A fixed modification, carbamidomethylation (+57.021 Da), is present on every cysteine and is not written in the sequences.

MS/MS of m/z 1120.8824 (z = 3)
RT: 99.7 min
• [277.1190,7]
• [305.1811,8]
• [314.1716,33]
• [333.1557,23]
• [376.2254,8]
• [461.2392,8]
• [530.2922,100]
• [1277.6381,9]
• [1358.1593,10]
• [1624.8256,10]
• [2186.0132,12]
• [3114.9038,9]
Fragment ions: 305.1811 = y3 +GTK, 530.2922 = y5 +PQ, 1277.6381 = y11, 1624.8256 = y14 +PHL, 1358.1593 = y24++, 314.1716 = b3 +ALE, 461.2392 = b4 +F, 277.1190 = internal-EF, 333.1557 = internal-FGQ
Peptide: ALEFGQPEPIETYSSSPHLYEDLNIPQGTK 0.60

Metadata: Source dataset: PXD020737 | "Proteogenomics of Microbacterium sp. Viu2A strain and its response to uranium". Sample species: Microbacterium sp. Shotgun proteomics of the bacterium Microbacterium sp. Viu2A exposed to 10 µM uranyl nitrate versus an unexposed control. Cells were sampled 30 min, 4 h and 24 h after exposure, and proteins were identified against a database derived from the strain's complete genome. Sample conditions: strain: Viu2A. For digestion, trypsin was used. The instrument in this experiment was Q Exactive HF.